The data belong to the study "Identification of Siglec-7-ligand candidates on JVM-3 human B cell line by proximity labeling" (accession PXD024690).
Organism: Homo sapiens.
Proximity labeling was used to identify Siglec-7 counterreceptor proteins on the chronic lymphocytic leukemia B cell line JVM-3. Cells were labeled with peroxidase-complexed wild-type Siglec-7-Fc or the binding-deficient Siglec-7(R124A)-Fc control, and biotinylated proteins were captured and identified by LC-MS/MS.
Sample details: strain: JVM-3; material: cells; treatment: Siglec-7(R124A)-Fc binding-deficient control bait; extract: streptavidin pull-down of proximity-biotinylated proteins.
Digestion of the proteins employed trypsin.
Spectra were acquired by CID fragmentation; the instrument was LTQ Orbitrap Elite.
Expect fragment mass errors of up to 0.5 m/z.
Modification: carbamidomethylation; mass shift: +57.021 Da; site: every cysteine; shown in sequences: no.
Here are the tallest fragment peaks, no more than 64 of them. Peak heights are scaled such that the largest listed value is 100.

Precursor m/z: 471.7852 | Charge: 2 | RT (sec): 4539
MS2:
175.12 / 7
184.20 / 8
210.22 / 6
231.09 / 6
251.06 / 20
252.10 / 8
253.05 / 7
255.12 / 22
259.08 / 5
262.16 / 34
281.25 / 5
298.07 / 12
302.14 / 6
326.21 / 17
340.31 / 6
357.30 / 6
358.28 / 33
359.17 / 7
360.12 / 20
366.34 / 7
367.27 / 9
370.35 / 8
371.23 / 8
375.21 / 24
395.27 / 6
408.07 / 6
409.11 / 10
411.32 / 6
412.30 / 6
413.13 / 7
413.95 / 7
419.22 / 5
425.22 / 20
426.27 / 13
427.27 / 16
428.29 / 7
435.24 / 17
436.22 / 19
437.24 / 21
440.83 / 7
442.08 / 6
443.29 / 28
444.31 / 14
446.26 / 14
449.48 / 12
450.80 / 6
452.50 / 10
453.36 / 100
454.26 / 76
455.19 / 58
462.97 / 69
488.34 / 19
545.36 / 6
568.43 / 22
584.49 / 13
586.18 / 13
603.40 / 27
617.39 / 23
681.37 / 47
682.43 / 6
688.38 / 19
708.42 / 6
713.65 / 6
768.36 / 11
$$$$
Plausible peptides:
* [+27.9949]-LIAELLSR (prob. 90%)
Calculated mass: 941.5546 Da
Mass error: +1.3 ppm
Cleavages seen: 6 of 7
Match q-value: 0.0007
Measured neutral mass: 941.556 Da
Peaks accounted for:
- y1, 175.12
- y2, 262.16
- y3, 375.21
- y4, 488.34
- y5, 617.39
- y6, 688.38
- b2, 255.12
- b3, 326.21
- b5, 568.43
- b6, 681.37
- b7, 768.36
- y3-H2O, 357.30
- b4-H2O, 437.24
- a4, 427.27
- parent-H2O 2+, 462.97
- b6 M+1, 682.43